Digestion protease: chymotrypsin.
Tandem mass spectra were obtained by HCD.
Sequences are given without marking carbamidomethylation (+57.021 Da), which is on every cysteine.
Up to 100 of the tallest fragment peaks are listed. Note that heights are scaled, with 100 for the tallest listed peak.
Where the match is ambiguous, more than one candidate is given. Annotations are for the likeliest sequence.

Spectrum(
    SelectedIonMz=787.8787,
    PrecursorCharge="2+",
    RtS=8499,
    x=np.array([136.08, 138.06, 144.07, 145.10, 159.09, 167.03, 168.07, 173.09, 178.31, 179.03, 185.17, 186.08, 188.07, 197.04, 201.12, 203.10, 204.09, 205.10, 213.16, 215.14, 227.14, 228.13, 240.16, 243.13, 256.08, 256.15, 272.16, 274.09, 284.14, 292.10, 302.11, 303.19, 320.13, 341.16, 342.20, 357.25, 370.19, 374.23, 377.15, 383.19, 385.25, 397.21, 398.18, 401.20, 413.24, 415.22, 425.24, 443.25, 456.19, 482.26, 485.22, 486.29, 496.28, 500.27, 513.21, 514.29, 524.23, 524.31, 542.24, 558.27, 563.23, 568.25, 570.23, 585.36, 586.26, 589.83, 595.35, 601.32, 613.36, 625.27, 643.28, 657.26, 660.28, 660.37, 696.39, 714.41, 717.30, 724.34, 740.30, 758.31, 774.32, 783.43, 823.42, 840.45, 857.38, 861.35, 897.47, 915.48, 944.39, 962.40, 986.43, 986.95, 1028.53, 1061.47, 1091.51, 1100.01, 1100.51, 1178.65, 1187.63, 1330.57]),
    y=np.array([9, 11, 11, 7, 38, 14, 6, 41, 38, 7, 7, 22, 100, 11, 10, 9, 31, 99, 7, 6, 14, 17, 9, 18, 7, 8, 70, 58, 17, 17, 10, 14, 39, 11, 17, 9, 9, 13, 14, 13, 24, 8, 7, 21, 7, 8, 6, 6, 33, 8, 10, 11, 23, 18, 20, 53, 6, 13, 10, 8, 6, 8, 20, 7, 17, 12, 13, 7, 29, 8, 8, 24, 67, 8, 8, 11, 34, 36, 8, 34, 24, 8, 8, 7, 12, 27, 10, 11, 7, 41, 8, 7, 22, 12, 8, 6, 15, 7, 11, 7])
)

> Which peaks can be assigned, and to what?
  205.10 y(1) +W
  320.13 y(2) +D
  377.15 y(3) +G
  563.23 y(4) +W
  660.28 y(5) +P
  717.30 y(6) +G
  774.32 y(7) +G
  861.35 y(8) +S
  962.40 y(9) +T
  1061.47 y(10) +V
  173.09 b(2) +TA
  272.16 b(3) +V
  385.25 b(4) +I
  514.29 b(5) +E
  613.36 b(6) +V
  714.41 b(7) +T
  915.48 b(10) +SGG
  302.11 y(2)-H2O
  944.39 y(9)-H2O
  496.28 b(5)-H2O
  595.35 b(6)-H2O
  696.39 b(7)-H2O
  783.43 b(8)-H2O
  840.45 b(9)-H2O
  897.47 b(10)-H2O
  145.10 a(2)
  357.25 a(4)
  486.29 a(5)
  585.36 a(6)
  185.17 int VI-CO
  201.12 int VT
  213.16 int VI
  215.14 int IE-CO
  243.13 int IE
  256.15 int PW-CO
  284.14 int PW
  341.16 int GPW
  342.20 int VIE
  398.18 int GGPW
  413.24 int AVIE
  443.25 int IEVT
  456.19 int PWGD
  159.09 imm(W)

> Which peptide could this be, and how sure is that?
{"TAVIEVTSGGPWGDW": "near certain"}

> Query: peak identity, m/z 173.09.
The signal at m/z 173.09 corresponds to b(2), namely the first 2 residues (TA), charge 1+.

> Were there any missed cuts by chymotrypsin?
1, on the C-terminal side of W12.

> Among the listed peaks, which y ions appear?
y1, y2, y3, y4, y5, y6, y7, y8, y9 and y10.